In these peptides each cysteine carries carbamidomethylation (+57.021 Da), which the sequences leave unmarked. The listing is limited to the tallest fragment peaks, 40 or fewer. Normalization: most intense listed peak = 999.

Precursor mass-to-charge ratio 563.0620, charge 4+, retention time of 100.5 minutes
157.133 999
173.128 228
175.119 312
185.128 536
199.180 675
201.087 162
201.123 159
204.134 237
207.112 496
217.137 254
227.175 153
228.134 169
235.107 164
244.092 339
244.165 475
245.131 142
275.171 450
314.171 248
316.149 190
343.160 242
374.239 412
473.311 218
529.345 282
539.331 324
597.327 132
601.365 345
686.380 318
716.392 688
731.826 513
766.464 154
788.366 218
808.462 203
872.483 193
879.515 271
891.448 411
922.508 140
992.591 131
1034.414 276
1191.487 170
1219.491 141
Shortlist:
- AIEAPLRQIAENAGVDGAVVAGK (99%)
Elemental formula: C97H165N29O32; Share of listed intensity explained: 43%; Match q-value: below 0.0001; Protein: Chaperonin GroEL (groEL, Q5LV15); Taxon: Ruegeria pomeroyi; Precursor neutral mass: 2248.219 Da
Assignments:
mz,ion
204.134,y2
275.171,y3
374.239,y4
473.311,y5
601.365,y7
716.392,y8
872.483,y10
185.128,b2
314.171,b3
992.591,b9
157.133,a2
228.134,internal AGV
244.092,internal DGA
343.160,internal AGVD

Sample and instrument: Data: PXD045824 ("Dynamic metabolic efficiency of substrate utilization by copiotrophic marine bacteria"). Species listed for the study: Alteromonas macleodii and Ruegeria pomeroyi DSS-3. Conditions of this sample: strain: DSS-3; material: cells; medium: acetate. The digesting enzyme was trypsin. Spectra from Orbitrap Fusion.